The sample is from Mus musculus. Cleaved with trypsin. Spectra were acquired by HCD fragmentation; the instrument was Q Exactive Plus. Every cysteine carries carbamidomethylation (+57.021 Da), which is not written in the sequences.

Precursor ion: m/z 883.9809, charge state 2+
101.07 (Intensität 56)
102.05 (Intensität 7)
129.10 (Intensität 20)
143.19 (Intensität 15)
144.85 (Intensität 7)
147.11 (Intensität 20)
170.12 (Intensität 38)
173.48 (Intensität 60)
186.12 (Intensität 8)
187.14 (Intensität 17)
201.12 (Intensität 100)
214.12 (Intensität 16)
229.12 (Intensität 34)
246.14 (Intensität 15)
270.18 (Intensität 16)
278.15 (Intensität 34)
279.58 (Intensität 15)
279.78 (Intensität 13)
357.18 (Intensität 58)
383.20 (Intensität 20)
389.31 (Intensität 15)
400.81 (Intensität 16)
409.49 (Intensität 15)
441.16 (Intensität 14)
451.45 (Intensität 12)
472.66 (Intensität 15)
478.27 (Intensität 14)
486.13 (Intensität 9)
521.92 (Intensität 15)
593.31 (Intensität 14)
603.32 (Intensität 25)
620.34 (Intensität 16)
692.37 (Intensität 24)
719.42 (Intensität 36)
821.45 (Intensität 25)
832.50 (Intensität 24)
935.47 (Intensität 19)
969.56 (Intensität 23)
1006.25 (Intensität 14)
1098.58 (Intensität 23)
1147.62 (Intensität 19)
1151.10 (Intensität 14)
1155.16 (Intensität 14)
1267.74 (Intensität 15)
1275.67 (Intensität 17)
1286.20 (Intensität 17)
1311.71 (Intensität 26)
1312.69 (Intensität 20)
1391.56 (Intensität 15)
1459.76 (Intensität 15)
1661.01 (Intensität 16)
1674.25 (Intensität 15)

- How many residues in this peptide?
  The peptide is 14 residues long.

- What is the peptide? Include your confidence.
  DLQVNVEHLVQK[+86.0368]MK [high, 90%]

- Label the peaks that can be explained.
    147.11 y_1
  278.15 y_2
  620.34 y_4
  719.42 y_5
  832.50 y_6
  969.56 y_7
  1098.58 y_8
  1311.71 y_10
  229.12 b_2
  357.18 b_3
  935.47 b_8
  1147.62 b_10
  1275.67 b_11
  129.10 y_1-H2O
  603.32 y_4-NH3
  201.12 a_2
  186.12 internal-VN-CO
  214.12 internal-VN
  101.07 immonium Q

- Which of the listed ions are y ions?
  y1, y2, y4, y5, y6, y7, y8 and y10.

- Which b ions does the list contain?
  b2, b3, b8, b10 and b11.